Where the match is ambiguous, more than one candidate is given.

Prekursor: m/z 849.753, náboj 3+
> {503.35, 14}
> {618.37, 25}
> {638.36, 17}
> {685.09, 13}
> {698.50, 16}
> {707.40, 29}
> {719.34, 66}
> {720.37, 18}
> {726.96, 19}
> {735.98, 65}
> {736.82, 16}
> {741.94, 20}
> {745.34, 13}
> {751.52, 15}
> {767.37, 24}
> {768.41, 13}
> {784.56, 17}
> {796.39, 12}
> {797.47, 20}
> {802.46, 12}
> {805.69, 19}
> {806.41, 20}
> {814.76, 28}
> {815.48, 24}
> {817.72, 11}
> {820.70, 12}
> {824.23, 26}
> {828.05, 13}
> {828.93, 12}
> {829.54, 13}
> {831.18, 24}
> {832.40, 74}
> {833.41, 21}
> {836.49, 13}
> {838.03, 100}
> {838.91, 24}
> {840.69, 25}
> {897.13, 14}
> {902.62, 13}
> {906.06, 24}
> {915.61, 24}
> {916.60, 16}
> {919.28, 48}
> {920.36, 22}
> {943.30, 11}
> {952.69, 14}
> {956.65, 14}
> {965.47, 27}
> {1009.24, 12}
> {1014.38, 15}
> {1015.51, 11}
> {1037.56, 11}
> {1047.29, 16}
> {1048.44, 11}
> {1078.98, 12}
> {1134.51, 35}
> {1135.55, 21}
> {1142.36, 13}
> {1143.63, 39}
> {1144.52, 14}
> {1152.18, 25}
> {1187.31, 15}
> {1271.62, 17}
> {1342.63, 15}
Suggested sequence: LMTQDRPGDLANTSQSLTDQLSR (99%)
Molecular formula: C103H175N33O40S
Explained intensity: 45%
Bonds covered: 12 of 22
Measured neutral mass: 2546.237 Da
Order not shown by the fragments: L1-M2, T3-Q4, D5-R6, P7-D9, L10-T13, S14-Q15, Q20-L21
Marked peaks:
m/z 503.35: y4
m/z 719.34: y6 +TD
m/z 832.40: y7 +L
m/z 919.28: y8 +S
m/z 1134.51: y10 +SQ
m/z 767.37: y14 2+
m/z 1037.56: y19 2+
m/z 1152.18: y21 2+ +TQ
m/z 745.34: b6
m/z 1014.38: b9 +PGD
m/z 707.40: b13 2+
m/z 814.76: b15 2+ +SQ
m/z 965.47: b18 2+ +SLT
m/z 1143.63: b21 2+ +DQL
m/z 1187.31: b22 2+ +S
m/z 698.50: b13-H2O 2+
m/z 741.94: b14-H2O 2+
m/z 906.06: b17-H2O 2+
m/z 618.37: y5 or y11 2+
m/z 720.37: y6 isotope
m/z 833.41: y7 isotope
m/z 920.36: y8 isotope
m/z 1015.51: b9 isotope
m/z 1135.55: y10 isotope

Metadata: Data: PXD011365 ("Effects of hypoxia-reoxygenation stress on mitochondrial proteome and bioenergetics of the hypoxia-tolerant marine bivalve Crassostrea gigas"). The sample is from Magallana gigas. The proteins underwent trypsin digestion. Fragment m/z values are accurate only to about 0.5.